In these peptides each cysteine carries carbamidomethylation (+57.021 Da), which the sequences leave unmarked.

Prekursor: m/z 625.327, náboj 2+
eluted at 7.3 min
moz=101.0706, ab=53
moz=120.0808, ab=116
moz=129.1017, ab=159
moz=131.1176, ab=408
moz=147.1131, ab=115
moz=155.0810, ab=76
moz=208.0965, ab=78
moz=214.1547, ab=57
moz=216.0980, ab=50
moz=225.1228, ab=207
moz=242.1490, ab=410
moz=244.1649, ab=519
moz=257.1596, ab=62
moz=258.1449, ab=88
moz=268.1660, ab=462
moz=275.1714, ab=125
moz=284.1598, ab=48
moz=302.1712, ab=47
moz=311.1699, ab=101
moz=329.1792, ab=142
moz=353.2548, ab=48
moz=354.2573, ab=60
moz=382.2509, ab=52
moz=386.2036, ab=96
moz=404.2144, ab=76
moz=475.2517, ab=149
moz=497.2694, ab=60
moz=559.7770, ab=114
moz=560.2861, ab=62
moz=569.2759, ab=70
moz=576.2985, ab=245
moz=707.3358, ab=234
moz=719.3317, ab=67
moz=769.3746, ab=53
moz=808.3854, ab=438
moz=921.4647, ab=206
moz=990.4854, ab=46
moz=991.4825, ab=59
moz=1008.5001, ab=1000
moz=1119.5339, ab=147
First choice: LQSLTMTAEQK
Confidence in the match: 0.99
Not ruled out: -
Mods: none | Calculated monoisotopic mass: 1248.6384 Da | Residues whose order the peaks leave open: L1-Q2
Annotated peaks:
ion	m/z
y9	1008.5001
y7	808.3854
b2	242.1490
y5	576.2985
y6	707.3358
b2-NH3	225.1228
y8	921.4647
y1-H2O	129.1017
y4	475.2517
y10-NH3	1119.5339
b3	329.1792
y2	275.1714
y1	147.1131
y10-H2O++	559.7770
b3-H2O	311.1699
y3-H2O	386.2036
y2-NH3	258.1449
y3	404.2144
y2-H2O	257.1596
y9-NH3	991.4825
a2	214.1547
imm. Q	101.0706
int. QS	216.0980
int. SLT-H2O	284.1598
int. SLT	302.1712
y9-H2O	990.4854

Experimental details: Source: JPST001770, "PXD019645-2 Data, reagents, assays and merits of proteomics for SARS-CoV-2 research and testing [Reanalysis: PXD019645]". Protease used: trypsin. Acquisition instrument: Orbitrap Fusion Lumos.